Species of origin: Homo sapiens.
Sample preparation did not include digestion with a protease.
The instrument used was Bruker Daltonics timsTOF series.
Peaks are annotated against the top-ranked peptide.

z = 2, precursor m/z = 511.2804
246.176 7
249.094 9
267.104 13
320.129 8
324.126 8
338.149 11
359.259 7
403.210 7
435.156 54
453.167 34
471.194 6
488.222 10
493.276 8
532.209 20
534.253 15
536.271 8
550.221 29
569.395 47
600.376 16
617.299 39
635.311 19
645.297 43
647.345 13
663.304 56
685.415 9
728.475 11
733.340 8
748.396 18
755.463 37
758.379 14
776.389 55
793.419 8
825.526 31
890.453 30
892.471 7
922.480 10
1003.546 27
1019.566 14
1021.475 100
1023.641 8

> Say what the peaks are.
246.176: y2 +KV, 359.259: y3 +L, 569.395: y5 +PL, 755.463: y7 +AD, 267.104: b2 +EH, 338.149: b3 +A, 453.167: b4 +D, 550.221: b5 +P, 663.304: b6 +L, 776.389: b7 +L, 249.094: b2-H2O, 320.129: b3-H2O, 435.156: b4-H2O, 532.209: b5-H2O, 645.297: b6-H2O, 758.379: b7-H2O, 635.311: a6, 748.396: a7, 324.126: HAD internal

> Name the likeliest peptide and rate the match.
EHADPLLKV [firm]

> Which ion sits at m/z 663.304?
The ion observed at m/z 663.304 is b6. It represents the first 6 residues (EHADPL), charge 1+.

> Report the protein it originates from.
Mitochondrial inner membrane m-AAA protease component AFG3L2 (AFG3L2, Q9Y4W6), residues 586 to 594.

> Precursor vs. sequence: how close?
With a calculated m/z of 511.2875, the error comes to -13.8 ppm.